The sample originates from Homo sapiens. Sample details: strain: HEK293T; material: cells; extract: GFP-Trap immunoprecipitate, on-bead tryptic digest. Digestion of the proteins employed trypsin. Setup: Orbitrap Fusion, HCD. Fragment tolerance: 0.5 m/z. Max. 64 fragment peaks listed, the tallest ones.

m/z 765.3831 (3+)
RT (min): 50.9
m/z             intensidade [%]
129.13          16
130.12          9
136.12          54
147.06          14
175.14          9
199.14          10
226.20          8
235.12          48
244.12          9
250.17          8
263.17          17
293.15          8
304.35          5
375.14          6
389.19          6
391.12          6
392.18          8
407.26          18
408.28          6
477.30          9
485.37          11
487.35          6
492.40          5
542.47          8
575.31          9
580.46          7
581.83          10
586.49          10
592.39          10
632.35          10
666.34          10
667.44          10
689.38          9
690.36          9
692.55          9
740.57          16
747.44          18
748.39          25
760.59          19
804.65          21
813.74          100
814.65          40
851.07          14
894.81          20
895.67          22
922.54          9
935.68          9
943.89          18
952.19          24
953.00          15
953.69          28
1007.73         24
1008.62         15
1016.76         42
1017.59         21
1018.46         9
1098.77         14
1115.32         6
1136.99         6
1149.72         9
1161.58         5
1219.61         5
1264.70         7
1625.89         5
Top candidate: VYENYPTYDLTERKDFIK
Conf.: almost certain
Modified residues: none
Theoretical neutral mass: 2293.1267 Da
Error: +0.4 ppm
Explained intensity: 51%
Backbone bonds with an ion: 8 of 17
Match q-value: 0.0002
Protein: Protein DEK (DEK, P35659)
Position in protein: 350-367
Organism: Homo sapiens
Matched peaks: 147.06: y1+ +K, 407.26: y3+ +FI, 1149.72: y9+, 575.31: y9++, 1264.70: y10+ +D, 1625.89: y13+ +PTY, 813.74: y13++, 894.81: y14++ +Y, 952.19: y15++ +N, 1016.76: y16++ +E, 263.17: b2+ +VY, 392.18: b3+ +E, 129.13: y1-H2O+, 389.19: y3-H2O+, 632.35: y5-H2O+, 804.65: y13-H2O++, 1007.73: y16-H2O++, 748.39: b6-H2O+, 235.12: a2+, 935.68: y7+ or b15-H2O++, 136.12: immonium Y, 408.28: y3+ isotope